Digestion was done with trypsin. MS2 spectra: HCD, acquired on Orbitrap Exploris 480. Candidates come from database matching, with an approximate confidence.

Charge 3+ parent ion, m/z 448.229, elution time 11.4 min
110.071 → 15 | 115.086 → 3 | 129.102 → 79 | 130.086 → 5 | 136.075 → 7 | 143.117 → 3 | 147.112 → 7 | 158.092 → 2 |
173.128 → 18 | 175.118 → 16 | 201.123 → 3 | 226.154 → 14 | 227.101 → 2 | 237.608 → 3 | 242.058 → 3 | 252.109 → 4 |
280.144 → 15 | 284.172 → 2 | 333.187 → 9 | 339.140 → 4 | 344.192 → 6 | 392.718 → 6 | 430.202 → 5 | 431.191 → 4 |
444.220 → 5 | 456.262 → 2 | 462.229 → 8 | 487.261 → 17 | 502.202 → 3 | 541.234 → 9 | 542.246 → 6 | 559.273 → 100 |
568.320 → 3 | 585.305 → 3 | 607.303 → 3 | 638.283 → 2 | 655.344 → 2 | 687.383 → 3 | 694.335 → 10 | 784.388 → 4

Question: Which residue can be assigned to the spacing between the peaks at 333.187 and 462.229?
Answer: The gap amounts to 129.042; the matching residue is glutamate (E) at residue mass 129.043.

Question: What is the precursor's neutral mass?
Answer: A neutral mass of 1341.665 Da follows from (m/z − 1.00728) × 3.

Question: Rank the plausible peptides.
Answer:
1) ESARDPKPEASR	99%

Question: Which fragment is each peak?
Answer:
- 158.09: y1-NH3
- 175.12: y1
- 226.15: PK internal
- 227.10: PE internal
- 280.14: y5 2+
- 333.19: y3
- 344.19: y6 2+
- 392.72: y7 2+
- 430.20: SARD internal
- 444.22: b4
- 462.23: y4
- 541.23: b5-H2O
- 638.28: b6-H2O
- 687.38: y6
- 784.39: b7

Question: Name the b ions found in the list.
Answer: b4 and b7.

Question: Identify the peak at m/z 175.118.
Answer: The m/z 175.118 peak is y1, meaning the last residue (R), charge 1+.